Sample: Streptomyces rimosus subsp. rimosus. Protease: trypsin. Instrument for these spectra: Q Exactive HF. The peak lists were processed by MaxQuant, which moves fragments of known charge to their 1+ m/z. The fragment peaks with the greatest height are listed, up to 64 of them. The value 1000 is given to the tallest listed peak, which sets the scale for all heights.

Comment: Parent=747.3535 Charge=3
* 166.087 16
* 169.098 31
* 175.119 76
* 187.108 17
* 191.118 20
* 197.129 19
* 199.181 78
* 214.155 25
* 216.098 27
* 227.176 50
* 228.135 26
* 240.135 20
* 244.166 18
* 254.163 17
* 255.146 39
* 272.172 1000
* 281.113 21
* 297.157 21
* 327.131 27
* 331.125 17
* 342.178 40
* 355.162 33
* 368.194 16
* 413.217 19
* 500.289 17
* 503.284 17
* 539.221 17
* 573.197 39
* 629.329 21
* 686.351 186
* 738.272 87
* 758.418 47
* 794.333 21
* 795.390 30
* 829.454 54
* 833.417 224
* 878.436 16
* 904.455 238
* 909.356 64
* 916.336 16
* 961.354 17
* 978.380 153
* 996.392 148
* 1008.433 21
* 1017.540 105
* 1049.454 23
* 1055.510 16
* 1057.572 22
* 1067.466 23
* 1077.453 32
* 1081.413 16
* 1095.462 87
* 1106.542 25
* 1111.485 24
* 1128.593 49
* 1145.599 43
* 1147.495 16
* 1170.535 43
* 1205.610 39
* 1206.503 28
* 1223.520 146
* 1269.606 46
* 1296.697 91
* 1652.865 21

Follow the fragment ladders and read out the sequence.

Precursor m/z = 747.3535, charge = 3+, neutral mass = 2239.039 Da.

In the y series, reading runs from the C-terminus and begins at water plus a proton (19.018):
y1 175.119: +156.101 = R
y2 272.172: +97.053 = P
y4 500.289: +228.117 = a mass that would fit D + L/I, or E + V
y5 629.329: +129.040 = E
y6 686.351: +57.022 = G
y7 833.417: +147.066 = F
y8 904.455: +71.038 = A
y9 1017.540: +113.085 = L/I
y10 1145.599: +128.059 = Q
Gap between the last y ion and the whole peptide (MH+): 1094.45 = a gap that this step does not resolve

Here is the b series, read from the N-terminus and starting from a proton (1.007):
b2 216.098: +215.091 = a mass that would fit N + T, or Q + S
b3 331.125: +115.027 = D
b? 794.333: +463.208 = a gap that this step does not resolve
b? 909.356: +115.023 = D
b? 996.392: +87.036 = S
b? 1095.462: +99.070 = V
b? 1223.520: +128.058 = Q

Sequence with mass gaps: (215.091 Da)D(463.208 Da)DSVQLAFGE(228.117 Da)PR. L stands for leucine or isoleucine, which have the same mass.

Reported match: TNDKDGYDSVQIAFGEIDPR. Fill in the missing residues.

- TN: calculated 215.091, observed 215.091
- KDGY: calculated 463.207, observed 463.208
- ID: calculated 228.111, observed 228.117
The whole peptide comes to 2239.039 Da, against 2239.039 measured.

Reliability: 99%
Annotation: int(SV-H2O) at 169.10 | y(1) at 175.12 | int(SV) at 187.11 | b(2) at 216.10 | int(VQ) at 228.14 | y(2)-H2O at 254.16 | y(2)-NH3 at 255.15 | y(2) at 272.17 | b(3) at 331.13 | y(4) at 500.29 | y(5) at 629.33 | y(6) at 686.35 | b(7) at 794.33 | y(7) at 833.42 | y(8) at 904.46 | b(8) at 909.36 | b(9)-H2O at 978.38 | b(9) at 996.39 | y(9) at 1017.54 | a(10) at 1067.47 | b(10)-H2O at 1077.45 | b(10) at 1095.46 | y(10) at 1145.60 | b(11)-NH3 at 1206.50 | b(11) at 1223.52